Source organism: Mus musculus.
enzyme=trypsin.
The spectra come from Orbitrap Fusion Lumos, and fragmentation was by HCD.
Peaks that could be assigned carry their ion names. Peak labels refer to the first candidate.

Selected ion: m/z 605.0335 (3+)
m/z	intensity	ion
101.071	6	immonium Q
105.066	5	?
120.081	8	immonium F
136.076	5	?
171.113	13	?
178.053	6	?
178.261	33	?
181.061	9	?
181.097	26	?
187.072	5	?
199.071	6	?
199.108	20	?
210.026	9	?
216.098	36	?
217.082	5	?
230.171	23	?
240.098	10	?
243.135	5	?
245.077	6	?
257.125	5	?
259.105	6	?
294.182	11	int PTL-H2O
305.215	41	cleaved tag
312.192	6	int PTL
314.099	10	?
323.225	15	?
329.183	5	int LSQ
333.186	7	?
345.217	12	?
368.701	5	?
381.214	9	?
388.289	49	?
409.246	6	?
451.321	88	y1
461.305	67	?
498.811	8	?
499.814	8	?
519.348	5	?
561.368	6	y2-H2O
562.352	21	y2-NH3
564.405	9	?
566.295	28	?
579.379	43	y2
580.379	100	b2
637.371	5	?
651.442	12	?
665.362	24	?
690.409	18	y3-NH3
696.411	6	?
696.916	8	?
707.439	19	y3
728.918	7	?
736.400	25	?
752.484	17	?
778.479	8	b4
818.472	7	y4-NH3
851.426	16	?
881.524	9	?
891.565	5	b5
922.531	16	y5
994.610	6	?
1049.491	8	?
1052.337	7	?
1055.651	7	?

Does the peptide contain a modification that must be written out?
Yes, list a TMTpro tag on K2 and a TMTpro tag on K10.

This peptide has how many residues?
Residues: 10.

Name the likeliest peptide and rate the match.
{"FK[+304.2071]PTLSQQQK[+304.2071]": "firm"}